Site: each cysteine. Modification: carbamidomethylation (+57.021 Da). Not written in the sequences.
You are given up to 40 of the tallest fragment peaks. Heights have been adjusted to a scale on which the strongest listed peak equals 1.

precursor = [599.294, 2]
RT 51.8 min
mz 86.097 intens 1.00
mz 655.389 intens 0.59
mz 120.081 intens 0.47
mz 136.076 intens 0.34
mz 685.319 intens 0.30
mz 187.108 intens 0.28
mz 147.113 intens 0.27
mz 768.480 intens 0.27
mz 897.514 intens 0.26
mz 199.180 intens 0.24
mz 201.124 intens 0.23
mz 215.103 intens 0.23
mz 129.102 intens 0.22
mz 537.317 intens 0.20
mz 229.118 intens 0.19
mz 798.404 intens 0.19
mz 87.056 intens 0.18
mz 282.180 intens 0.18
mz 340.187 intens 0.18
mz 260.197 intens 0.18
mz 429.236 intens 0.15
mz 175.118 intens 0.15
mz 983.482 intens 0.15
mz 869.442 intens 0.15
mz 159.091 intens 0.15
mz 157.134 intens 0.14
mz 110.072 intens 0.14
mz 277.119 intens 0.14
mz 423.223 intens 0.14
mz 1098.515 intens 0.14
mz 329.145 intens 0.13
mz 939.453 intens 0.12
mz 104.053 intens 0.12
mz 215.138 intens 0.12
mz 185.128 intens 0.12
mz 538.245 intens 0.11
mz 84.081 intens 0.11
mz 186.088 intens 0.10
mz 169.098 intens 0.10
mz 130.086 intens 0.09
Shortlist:
1. VDNALFDFEK - confident
Modified residues: none | Calculated monoisotopic mass: 1196.5714 Da | Matched intensity: 53% | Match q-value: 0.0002 | Protein match: Uncharacterized protein (PSYICH_LOCUS320, A0A9P0CIE9) | Residues: 100-109 | Species: Psylliodes chrysocephalus | Order not shown by the fragments: F6-D7, F8-E9
Fragment matches: 147.113 y1, 423.223 y3, 685.319 y5, 798.404 y6, 869.442 y7, 983.482 y8, 1098.515 y9, 215.103 b2, 329.145 b3, 129.102 y1-H2O, 130.086 y1-NH3, 187.108 a2, 157.134 internal AL-CO, 185.128 internal AL, 186.088 internal NA, 277.119 internal FE, 84.081 K-NH3 immonium, 86.097 L/I immonium, 87.056 N immonium, 120.081 F immonium

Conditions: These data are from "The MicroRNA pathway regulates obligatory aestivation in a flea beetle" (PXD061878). The biological material was derived from Psylliodes chrysocephalus. Experimental condition: material: whole body, adult females (pool of 4). Protein digestion was performed with trypsin. Fragmentation was carried out by HCD, with Q Exactive as the instrument.